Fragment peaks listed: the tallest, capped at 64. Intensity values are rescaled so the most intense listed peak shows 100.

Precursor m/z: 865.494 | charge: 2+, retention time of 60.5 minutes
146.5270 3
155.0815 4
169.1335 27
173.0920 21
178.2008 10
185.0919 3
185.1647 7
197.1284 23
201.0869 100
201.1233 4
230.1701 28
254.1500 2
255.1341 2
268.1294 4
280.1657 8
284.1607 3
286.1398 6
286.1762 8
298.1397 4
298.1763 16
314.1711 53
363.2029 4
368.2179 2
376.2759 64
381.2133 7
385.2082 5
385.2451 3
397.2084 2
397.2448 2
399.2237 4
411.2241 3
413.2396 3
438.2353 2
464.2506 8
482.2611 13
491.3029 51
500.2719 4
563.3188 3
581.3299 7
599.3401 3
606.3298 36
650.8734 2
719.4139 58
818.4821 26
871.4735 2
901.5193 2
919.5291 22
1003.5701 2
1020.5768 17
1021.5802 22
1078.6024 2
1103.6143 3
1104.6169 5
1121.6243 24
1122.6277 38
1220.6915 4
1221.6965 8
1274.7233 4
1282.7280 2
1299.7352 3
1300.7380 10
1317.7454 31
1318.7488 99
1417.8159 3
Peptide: AEIVPVTTTVLDDK(+229.16)
Probability correct: 99%
Formula: C74[13C]4H133N16[15N]O26
Monoisotopic mass: 1728.9712 Da
Matched intensity: 68%
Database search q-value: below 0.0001
Organism: Mus musculus
Observed mass: 1728.973 Da
Residues whose order the peaks leave open: A1-E2
Explained peaks:
  169.13 int. VP-CO
  173.09 a2
  197.13 int. VP
  201.09 b2
  201.12 int. VT
  230.17 intact tag
  280.17 int. PVT-H2O
  286.18 a3
  298.18 int. PVT
  314.17 b3
  376.28 y1
  385.25 a4
  397.24 int. VPVT
  399.22 int. PVTT
  413.24 b4
  491.30 y2
  500.27 int. PVTTT
  599.34 int. PVTTTV
  606.33 y3
  719.41 y4
  818.48 y5
  901.52 y6-H2O
  919.53 y6
  1020.58 y7
  1103.61 y8-H2O
  1104.62 y8-H2O isotope
  1121.62 y8
  1220.69 y9
  1299.74 y10-H2O
  1317.75 y10

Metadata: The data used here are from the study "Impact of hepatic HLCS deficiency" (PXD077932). The sample was prepared from Mus musculus. Proteolysis: trypsin. Fragment spectra were generated by HCD and measured on Orbitrap Fusion Lumos.